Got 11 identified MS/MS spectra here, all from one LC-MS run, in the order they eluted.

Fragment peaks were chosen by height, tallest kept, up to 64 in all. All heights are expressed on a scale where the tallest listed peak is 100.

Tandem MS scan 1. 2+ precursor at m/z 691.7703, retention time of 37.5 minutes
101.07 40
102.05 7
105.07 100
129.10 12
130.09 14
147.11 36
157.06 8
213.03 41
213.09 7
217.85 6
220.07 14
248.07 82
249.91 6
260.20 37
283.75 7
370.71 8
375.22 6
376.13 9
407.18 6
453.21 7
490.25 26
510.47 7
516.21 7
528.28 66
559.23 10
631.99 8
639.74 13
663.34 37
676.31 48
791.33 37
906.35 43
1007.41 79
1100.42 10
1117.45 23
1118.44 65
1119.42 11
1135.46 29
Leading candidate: SC[+57.0215]QTDDGEDDLK (confidence 99%)
From protein: COP9 signalosome complex subunit 2 (COPS2, P61201)
Assignments: 147.11 y1+, 260.20 y2+, 375.22 y3+, 490.25 y4+, 676.31 y6+, 791.33 y7+, 906.35 y8+, 1007.41 y9+, 1135.46 y10+, 248.07 b2+, 376.13 b3+, 129.10 y1-H2O+, 130.09 y1-NH3+, 1117.45 y10-H2O+, 1118.44 y10-NH3+, 559.23 y10-H2O++, 639.74 y11-NH3++, 220.07 a2+, 101.07 imm Q, 102.05 imm E

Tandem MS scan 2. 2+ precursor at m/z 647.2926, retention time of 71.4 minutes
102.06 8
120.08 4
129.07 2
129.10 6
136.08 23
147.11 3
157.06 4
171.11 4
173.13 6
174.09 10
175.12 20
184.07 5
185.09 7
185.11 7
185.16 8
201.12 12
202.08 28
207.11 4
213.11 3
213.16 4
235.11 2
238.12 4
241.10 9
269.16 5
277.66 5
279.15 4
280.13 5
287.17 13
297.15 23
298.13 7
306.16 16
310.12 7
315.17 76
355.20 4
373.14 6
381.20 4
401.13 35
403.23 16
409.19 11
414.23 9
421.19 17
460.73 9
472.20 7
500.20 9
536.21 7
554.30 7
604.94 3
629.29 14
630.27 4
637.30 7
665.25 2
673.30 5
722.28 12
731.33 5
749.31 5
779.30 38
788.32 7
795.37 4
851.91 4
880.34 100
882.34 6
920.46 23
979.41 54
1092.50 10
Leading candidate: NSLVTGGEDDRM (confidence 99%)
From protein: Cohesin subunit SA-1 (STAG1, Q8WVM7)
Assignments: 306.16 y2+, 421.19 y3+, 536.21 y4+, 665.25 y5+, 722.28 y6+, 779.30 y7+, 880.34 y8+, 979.41 y9+, 1092.50 y10+, 202.08 b2+, 315.17 b3+, 414.23 b4+, 184.07 b2-H2O+, 297.15 b3-H2O+, 174.09 a2+, 287.17 a3+, 173.13 int SL-CO, 185.16 int LV-CO, 201.12 int SL, 213.16 int LV, 102.06 imm E

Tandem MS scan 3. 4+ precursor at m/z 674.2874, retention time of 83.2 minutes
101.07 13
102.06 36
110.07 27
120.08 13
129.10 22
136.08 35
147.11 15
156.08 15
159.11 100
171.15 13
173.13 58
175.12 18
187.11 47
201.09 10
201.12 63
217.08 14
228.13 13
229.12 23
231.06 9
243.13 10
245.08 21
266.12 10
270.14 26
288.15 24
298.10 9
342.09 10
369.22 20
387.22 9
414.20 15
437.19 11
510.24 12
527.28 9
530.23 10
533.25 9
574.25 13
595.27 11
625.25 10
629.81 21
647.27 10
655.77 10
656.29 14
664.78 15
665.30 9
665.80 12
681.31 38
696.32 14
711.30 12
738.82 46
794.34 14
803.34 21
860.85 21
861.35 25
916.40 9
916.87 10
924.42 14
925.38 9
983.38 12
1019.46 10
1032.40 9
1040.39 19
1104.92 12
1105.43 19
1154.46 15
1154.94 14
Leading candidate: SVTVVEDDEDEDGDDLLHHHHGSH (confidence 99%)
From protein: Prelamin-A/C (LMNA, P02545)
Assignments: 156.08 y1+, 437.19 y4+, 574.25 y5+, 711.30 y6+, 681.31 y12++, 738.82 y13++, 803.34 y14++, 860.85 y15++, 925.38 y16++, 1040.39 y18++, 1104.92 y19++, 1154.46 y20++, 187.11 b2+, 288.15 b3+, 387.22 b4+, 794.34 y14-H2O++, 270.14 b3-H2O+, 369.22 b4-H2O+, 159.11 a2+, 173.13 int VT-CO, 201.12 int VT, 217.08 int ED-CO, 229.12 int VE, 231.06 int DD, 245.08 int ED, 102.06 imm E, 110.07 imm H, 861.35 y15++ isotope, 1105.43 y19++ isotope

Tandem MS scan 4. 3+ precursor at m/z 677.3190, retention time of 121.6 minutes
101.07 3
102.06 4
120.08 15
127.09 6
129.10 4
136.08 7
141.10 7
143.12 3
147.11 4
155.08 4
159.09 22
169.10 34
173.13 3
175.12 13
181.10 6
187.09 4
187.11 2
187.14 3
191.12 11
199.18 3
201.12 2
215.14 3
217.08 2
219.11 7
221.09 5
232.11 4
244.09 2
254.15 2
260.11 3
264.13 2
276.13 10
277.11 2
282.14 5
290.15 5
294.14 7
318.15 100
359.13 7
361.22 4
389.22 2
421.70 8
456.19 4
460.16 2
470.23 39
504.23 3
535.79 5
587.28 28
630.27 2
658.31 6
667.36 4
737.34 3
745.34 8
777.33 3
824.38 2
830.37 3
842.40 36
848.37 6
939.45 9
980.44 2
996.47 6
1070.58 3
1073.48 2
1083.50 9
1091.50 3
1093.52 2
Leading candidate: AFGLTDDQVSGPPSAPAEDR (confidence 99%)
From protein: Protein TFG (TFG, Q92734)
Assignments: 175.12 y1+, 290.15 y2+, 587.28 y5+, 294.14 y5++, 658.31 y6+, 745.34 y7+, 842.40 y8+, 421.70 y8++, 939.45 y9+, 470.23 y9++, 996.47 y10+, 1083.50 y11+, 219.11 b2+, 276.13 b3+, 389.22 b4+, 848.37 b8+, 1091.50 b11+, 824.38 y8-H2O+, 830.37 b8-H2O+, 1073.48 b11-H2O+, 191.12 a2+, 361.22 a4+, 127.09 int GP-CO, 141.10 int AP-CO, 155.08 int GP, 169.10 int AP, 187.11 int VS, 187.14 int LT-CO, 215.14 int LT, 217.08 int TD, 244.09 int DQ, 264.13 int PPS-H2O, 282.14 int PPS, 460.16 int TDDQ, 101.07 imm Q, 102.06 imm E, 120.08 imm F

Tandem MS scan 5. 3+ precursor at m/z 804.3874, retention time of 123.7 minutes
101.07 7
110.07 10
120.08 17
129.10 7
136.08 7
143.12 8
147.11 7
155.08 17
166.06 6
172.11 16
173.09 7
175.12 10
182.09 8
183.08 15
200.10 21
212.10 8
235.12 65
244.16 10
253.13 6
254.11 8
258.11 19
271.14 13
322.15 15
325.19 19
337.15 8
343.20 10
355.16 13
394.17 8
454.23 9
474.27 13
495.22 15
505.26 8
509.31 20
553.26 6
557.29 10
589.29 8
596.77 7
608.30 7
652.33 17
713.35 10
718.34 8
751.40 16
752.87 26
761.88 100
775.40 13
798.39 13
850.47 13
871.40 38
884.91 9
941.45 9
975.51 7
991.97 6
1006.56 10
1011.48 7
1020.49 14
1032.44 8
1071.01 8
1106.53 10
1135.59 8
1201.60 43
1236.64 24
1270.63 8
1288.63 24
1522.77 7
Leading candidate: QAATGTIMDPHSPESLSVDEAVR (confidence 99%)
From protein: Epiplakin (EPPK1, P58107)
Assignments: 175.12 y1+, 474.27 y4+, 589.29 y5+, 775.40 y7+, 975.51 y9+, 1201.60 y11+, 1288.63 y12+, 713.35 y13++, 761.88 y14++, 884.91 y16++, 941.45 y17++, 991.97 y18++, 1020.49 y19++, 1071.01 y20++, 1106.53 y21++, 200.10 b2+, 271.14 b3+, 1270.63 y12-H2O+, 752.87 y14-H2O++, 1011.48 y19-H2O++, 182.09 b2-H2O+, 183.08 b2-NH3+, 253.13 b3-H2O+, 254.11 b3-NH3+, 355.16 b4-NH3+, 871.40 b9-H2O+, 553.26 b11-H2O++, 596.77 b12-H2O++, 101.07 a1+, 172.11 a2+, 798.39 parent-H2O+++, 155.08 int AT-H2O, 173.09 int AT, 235.12 int PH, 322.15 int PHS, 110.07 imm H

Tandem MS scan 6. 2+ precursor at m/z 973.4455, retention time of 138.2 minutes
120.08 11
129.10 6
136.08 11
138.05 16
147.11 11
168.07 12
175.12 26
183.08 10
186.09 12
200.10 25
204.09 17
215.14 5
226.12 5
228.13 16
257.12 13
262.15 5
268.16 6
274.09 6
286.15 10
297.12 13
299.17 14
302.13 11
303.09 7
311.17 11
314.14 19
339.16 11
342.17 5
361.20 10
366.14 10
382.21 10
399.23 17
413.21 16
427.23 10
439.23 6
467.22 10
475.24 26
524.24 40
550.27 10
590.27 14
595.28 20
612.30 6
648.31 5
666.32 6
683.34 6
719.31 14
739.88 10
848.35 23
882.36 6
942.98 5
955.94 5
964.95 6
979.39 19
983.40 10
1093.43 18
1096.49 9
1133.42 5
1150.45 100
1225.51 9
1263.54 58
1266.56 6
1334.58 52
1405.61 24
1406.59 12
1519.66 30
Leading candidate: AQGGINAALGNMEEDNWR (confidence 99%)
From protein: Succinate dehydrogenase [ubiquinone] flavoprotein subunit, mitochondrial (SDHA, P31040)
Assignments: 175.12 y1+, 361.20 y2+, 475.24 y3+, 590.27 y4+, 719.31 y5+, 848.35 y6+, 979.39 y7+, 1093.43 y8+, 1150.45 y9+, 1263.54 y10+, 1334.58 y11+, 1405.61 y12+, 1519.66 y13+, 200.10 b2+, 257.12 b3+, 314.14 b4+, 427.23 b5+, 612.30 b7+, 683.34 b8+, 1133.42 y9-NH3+, 183.08 b2-NH3+, 297.12 b4-NH3+, 524.24 b6-NH3+, 595.28 b7-NH3+, 666.32 b8-NH3+, 399.23 a5+, 186.09 int QG, 228.13 int IN, 299.17 int INA, 342.17 int GGIN

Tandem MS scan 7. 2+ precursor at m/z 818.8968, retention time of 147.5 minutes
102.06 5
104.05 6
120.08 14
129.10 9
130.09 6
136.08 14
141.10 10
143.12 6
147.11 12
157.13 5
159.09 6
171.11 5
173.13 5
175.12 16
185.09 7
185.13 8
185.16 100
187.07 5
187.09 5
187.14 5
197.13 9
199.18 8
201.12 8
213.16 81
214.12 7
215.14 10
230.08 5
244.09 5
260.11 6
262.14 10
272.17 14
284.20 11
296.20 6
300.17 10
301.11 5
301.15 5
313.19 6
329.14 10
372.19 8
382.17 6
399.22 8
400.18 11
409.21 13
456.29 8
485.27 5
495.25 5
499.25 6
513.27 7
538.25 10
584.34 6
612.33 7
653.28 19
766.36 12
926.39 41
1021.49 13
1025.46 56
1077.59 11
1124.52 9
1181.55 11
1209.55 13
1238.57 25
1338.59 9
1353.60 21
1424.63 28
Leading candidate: VLADGGVVC[+57.0215]IDEFDK (confidence 99%)
From protein: DNA replication licensing factor MCM5 (MCM5, P33992)
Assignments: 147.11 y1+, 262.14 y2+, 409.21 y3+, 538.25 y4+, 653.28 y5+, 766.36 y6+, 926.39 y7+, 1025.46 y8+, 1124.52 y9+, 1181.55 y10+, 1238.57 y11+, 1353.60 y12+, 1424.63 y13+, 213.16 b2+, 284.20 b3+, 399.22 b4+, 513.27 b6+, 612.33 b7+, 129.10 y1-H2O+, 130.09 y1-NH3+, 495.25 b6-H2O+, 185.16 a2+, 485.27 a6+, 584.34 a7+, 157.13 int LA-CO, 185.13 int LA, 187.07 int AD, 214.12 int GGV, 230.08 int DGG, 244.09 int ADG, 260.11 int VC[+57.0215], 301.11 int ADGG, 313.19 int GGVV, 329.14 int DGGV, 102.06 imm E, 120.08 imm F

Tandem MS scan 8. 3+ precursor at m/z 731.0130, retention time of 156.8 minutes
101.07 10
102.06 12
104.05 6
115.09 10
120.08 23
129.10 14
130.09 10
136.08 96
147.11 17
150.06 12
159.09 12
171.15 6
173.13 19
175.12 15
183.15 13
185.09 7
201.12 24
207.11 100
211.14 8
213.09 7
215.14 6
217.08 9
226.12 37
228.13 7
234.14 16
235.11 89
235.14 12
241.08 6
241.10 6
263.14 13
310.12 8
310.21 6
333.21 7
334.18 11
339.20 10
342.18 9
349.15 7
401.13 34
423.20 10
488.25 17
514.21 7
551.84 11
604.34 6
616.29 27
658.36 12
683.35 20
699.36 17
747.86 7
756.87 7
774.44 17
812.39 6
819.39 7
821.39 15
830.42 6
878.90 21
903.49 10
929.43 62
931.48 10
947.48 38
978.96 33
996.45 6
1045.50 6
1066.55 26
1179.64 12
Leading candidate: AYVTDEDSMIYEGIRDVSK (confidence 99%)
From protein: Serine hydrolase BPHL (BPHL, Q86WA6)
Assignments: 147.11 y1+, 234.14 y2+, 333.21 y3+, 604.34 y5+, 774.44 y7+, 903.49 y8+, 1066.55 y9+, 1179.64 y10+, 699.36 y12++, 756.87 y13++, 821.39 y14++, 878.90 y15++, 929.43 y16++, 978.96 y17++, 235.11 b2+, 334.18 b3+, 129.10 y1-H2O+, 130.09 y1-NH3+, 747.86 y13-H2O++, 812.39 y14-H2O++, 207.11 a2+, 173.13 int VT-CO, 201.12 int VT, 217.08 int TD, 102.06 imm E, 104.05 imm M, 136.08 imm Y

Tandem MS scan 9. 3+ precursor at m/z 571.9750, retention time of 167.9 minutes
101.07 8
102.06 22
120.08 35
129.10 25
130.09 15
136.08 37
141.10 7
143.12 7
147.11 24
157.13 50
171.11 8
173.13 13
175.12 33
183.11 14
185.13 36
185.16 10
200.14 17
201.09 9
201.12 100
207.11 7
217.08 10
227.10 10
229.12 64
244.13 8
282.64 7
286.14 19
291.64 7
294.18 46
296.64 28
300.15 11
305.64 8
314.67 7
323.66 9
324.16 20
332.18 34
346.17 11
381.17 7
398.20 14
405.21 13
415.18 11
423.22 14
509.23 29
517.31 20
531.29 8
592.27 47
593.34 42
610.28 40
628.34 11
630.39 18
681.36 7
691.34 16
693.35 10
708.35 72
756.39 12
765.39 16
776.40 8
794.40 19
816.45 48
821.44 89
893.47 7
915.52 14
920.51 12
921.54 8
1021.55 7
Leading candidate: LAPPEGQTVLDGLEFK (confidence 99%)
From protein: Structural maintenance of chromosomes protein 2 (SMC2, O95347)
Assignments: 147.11 y1+, 294.18 y2+, 423.22 y3+, 708.35 y6+, 821.44 y7+, 920.51 y8+, 1021.55 y9+, 765.39 y14++, 185.13 b2+, 693.35 b7+, 794.40 b8+, 893.47 b9+, 129.10 y1-H2O+, 130.09 y1-NH3+, 405.21 y3-H2O+, 756.39 y14-H2O++, 776.40 b8-H2O+, 157.13 a2+, 286.14 int LDG, 300.15 int GLE, 324.16 int PPE, 381.17 int PPEG, 415.18 int DGLE, 509.23 int PPEGQ, 610.28 int PPEGQT, 101.07 imm Q, 102.06 imm E, 120.08 imm F

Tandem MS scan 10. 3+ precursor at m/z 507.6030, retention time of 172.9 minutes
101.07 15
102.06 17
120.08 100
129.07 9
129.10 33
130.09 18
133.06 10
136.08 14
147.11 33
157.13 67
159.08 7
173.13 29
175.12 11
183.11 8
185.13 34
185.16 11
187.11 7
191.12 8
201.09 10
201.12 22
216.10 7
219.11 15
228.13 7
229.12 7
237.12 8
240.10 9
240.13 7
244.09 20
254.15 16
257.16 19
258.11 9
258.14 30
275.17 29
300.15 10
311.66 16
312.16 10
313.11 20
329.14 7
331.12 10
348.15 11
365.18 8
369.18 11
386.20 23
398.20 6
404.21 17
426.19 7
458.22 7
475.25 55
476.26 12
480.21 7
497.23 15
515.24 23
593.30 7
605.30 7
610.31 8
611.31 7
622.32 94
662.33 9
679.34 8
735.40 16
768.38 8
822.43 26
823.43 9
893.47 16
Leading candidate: ALDQSLASLFAEQK (confidence 99%)
From protein: Myb-binding protein 1A (MYBBP1A, Q9BQG0)
Assignments: 147.11 y1+, 275.17 y2+, 404.21 y3+, 475.25 y4+, 622.32 y5+, 311.66 y5++, 735.40 y6+, 822.43 y7+, 893.47 y8+, 185.13 b2+, 300.15 b3+, 515.24 b5+, 129.10 y1-H2O+, 130.09 y1-NH3+, 257.16 y2-H2O+, 258.14 y2-NH3+, 386.20 y3-H2O+, 458.22 y4-NH3+, 605.30 y5-NH3+, 497.23 b5-H2O+, 610.31 b6-H2O+, 768.38 b8-H2O+, 157.13 a2+, 159.08 int AS, 173.13 int SL-CO, 183.11 int SL-H2O, 191.12 int FA-CO, 201.09 int AE, 201.12 int SL, 216.10 int QS, 219.11 int FA, 229.12 int LD, 240.10 int EQ-H2O, 244.09 int DQ, 258.11 int EQ, 313.11 int DQS-H2O, 329.14 int AEQ, 331.12 int DQS, 348.15 int FAE, 101.07 imm Q, 102.06 imm E, 120.08 imm F

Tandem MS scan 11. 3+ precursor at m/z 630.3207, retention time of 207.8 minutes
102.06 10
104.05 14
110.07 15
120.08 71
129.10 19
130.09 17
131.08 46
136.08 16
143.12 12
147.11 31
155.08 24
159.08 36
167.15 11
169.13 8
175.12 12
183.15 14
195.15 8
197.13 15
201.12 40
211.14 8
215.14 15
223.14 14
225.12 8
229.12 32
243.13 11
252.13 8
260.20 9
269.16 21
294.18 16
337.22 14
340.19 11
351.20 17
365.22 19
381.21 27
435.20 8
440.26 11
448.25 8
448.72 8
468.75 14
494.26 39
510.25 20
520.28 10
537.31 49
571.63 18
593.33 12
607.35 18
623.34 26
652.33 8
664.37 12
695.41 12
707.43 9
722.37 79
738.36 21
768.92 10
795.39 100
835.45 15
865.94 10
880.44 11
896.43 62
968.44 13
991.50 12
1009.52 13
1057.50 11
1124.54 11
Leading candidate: SAPGPLELDLTGDLESFK (confidence 99%)
From protein: Rho GDP-dissociation inhibitor 1 (ARHGDIA, P52565)
Assignments: 147.11 y1+, 294.18 y2+, 381.21 y3+, 510.25 y4+, 623.34 y5+, 738.36 y6+, 795.39 y7+, 896.43 y8+, 448.72 y8++, 1009.52 y9+, 1124.54 y10+, 865.94 y16++, 159.08 b2+, 652.33 b7+, 880.44 b9+, 129.10 y1-H2O+, 130.09 y1-NH3+, 991.50 y9-H2O+, 131.08 a2+, 155.08 int PG, 183.15 int PL-CO, 197.13 int LT-H2O, 201.12 int LD-CO, 211.14 int PL, 215.14 int LT, 225.12 int LE-H2O, 229.12 int LD, 243.13 int LE, 252.13 int PGP, 340.19 int PLE, 365.22 int PGPL, 494.26 int PGPLE, 607.35 int PGPLEL, 102.06 imm E, 120.08 imm F

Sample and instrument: Organism(s): Homo sapiens. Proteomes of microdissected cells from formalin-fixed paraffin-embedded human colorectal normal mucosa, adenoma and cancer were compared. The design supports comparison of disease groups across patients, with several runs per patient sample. The sample: material: colorectal tissue, microdissected cells (FFPE); clinical group: adenoma. Which fragmentation method? HCD.